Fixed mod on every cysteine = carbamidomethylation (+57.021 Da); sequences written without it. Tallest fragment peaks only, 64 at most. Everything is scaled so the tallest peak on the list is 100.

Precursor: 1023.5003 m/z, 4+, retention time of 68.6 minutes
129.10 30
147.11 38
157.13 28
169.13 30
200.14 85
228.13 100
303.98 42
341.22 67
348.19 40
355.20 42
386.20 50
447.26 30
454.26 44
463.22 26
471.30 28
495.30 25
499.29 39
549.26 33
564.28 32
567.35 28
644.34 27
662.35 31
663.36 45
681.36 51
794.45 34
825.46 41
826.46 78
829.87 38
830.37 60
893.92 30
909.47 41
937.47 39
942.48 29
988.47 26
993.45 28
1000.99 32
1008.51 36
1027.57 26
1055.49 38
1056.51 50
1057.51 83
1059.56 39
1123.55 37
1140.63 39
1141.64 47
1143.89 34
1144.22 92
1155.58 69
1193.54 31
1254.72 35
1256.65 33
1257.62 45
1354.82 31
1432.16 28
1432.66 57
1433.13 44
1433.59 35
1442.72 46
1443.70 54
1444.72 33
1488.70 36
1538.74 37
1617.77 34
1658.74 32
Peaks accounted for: internal GGL 228.13, y32 3+ iso1 1144.22, y20 2+ 1057.51, y16 2+ iso1 830.37, y26 2+ iso1 1432.66, b5 386.20, internal PVSA 355.20, b6 499.29, y16 2+ 829.87, y27 2+ 1488.70, y32 3+ 1143.89, b24-H2O 2+ 1256.65, y16 1658.74, y19 2+ 1000.99, b7 662.35, y17 2+ 893.92, a6 471.30, a2 157.13, y26 2+ 1432.16, y9 993.45, b7-H2O 644.34
Hits:
1. ALSGGLYPVSAVLCDDDIMLTIKPGEHGSTYGGNPLGCR	fairly confident, 90%
Matched intensity: 35%
Source protein: Ornithine aminotransferase, mitochondrial (OAT, P04181)
Observed mass: 4089.972 Da
Probably mixed in: AEPPQCTSLAWSADGQTLFAGYTDNLVR, 3+, precursor 1023.49. Ions: y8 937.47, y9 1008.51, b10 1055.49, y10 1155.58

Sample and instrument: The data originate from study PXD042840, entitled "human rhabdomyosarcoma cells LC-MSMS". This sample is of Homo sapiens origin. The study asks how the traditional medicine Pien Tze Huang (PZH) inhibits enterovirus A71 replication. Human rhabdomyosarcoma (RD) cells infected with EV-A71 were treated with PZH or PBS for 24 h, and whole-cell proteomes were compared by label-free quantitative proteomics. Experimental condition: run type: blank. Digestion of the proteins employed trypsin. Instrument and fragmentation method: Q Exactive HF, HCD.